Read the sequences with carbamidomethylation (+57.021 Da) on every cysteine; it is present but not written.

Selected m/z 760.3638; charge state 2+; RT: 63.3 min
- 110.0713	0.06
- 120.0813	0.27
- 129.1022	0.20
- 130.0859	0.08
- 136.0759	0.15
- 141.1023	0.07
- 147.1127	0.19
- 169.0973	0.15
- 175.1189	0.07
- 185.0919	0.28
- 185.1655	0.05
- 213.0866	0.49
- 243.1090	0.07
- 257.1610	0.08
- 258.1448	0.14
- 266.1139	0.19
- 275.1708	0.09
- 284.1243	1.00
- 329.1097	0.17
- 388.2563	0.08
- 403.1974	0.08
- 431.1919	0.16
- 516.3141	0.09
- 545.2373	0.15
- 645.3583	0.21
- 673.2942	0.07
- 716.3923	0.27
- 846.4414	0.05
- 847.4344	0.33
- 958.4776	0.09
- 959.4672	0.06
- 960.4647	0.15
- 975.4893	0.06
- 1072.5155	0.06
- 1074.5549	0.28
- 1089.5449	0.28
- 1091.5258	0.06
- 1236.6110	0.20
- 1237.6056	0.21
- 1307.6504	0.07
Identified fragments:
120.0813 → imm F
129.1022 → y1-H2O
130.0859 → y1-NH3
141.1023 → int(PA-CO)
147.1127 → y1
169.0973 → int(PA)
185.0919 → a2
213.0866 → b2
243.1090 → int(NQ)
257.1610 → y2-H2O
258.1448 → y2-NH3
266.1139 → b3-H2O
275.1708 → y2
284.1243 → b3
388.2563 → y3
403.1974 → a4
431.1919 → b4
516.3141 → y4
545.2373 → b5
645.3583 → y5
673.2942 → b6
716.3923 → y6
847.4344 → y7
958.4776 → y8-NH3
975.4893 → y8
1072.5155 → y9-NH3
1089.5449 → y9
1236.6110 → y10
1237.6056 → y10 13C
1307.6504 → y11
Ranking:
1. DPAFNQMAEQLQK [near certain]
Mods: none
Elemental formula: C65H102N18O22S
Error: -0.4 ppm
Explained intensity: 84%
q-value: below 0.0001
Precursor neutral mass: 1518.713 Da

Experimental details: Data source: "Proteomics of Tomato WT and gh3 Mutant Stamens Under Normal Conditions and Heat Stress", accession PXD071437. Sample organism: Solanum lycopersicum. Sample details: strain: Micro-Tom; material: stamens from 10 mm floral buds. Digestion: trypsin. For these measurements the instrument was Q Exactive.